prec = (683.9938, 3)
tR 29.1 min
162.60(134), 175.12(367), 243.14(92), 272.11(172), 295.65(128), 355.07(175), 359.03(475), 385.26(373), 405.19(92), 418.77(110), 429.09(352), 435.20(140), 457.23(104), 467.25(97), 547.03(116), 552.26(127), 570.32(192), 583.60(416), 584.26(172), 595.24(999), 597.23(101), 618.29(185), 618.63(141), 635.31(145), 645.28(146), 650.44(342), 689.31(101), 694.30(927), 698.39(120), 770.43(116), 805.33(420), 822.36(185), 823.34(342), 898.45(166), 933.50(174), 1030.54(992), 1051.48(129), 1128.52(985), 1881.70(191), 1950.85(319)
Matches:
1. NKDVLQAETTQQVC[+57.0215]C[+57.0215]QK, firm, 99%
PTMs: carbamidomethylation on C14 and carbamidomethylation on C15; Mass error: -1.1 ppm; Matched intensity: 31%; Bonds covered: 10 of 16; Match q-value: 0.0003; Neutral mass: 2048.960 Da
Marked peaks: 435.20 is y3, 595.24 is y4, 694.30 is y5, 822.36 is y6, 1051.48 is y8, 243.14 is b2, 457.23 is b4, 570.32 is b5, 698.39 is b6, 898.45 is b8, 805.33 is y6-NH3

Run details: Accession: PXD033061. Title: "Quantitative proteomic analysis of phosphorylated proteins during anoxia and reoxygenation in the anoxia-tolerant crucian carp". In terms of species, the sample is from Carassius carassius. The proteins had been digested by trypsin. Mass spectrometer: Q Exactive.